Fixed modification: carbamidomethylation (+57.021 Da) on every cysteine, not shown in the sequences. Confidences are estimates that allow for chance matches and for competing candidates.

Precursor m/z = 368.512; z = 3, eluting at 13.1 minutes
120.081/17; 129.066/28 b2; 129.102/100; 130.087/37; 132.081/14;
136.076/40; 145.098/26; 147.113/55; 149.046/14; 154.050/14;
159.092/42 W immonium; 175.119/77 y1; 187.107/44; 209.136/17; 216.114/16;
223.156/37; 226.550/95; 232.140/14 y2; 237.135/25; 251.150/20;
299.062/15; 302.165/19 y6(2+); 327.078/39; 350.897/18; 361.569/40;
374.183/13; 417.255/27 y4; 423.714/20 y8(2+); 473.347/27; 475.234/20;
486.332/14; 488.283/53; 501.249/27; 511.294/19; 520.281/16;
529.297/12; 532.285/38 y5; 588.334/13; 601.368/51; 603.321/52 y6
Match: AGEGWADGKGR
Chance of being right: 99%
Intensity explained: 25%; Cleavages seen: 7 of 10; Source protein: Uridylate kinase (FOMPIDRAFT_1119581, S8EB12); Residues: 99-109; Order not shown by the fragments: A1-G2, G4-W5, G8-K9

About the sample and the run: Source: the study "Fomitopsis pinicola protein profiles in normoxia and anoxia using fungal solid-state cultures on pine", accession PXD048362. The sample analysed here came from Fomitopsis pinicola. Digestion enzyme: trypsin. Recorded on Orbitrap Exploris 480.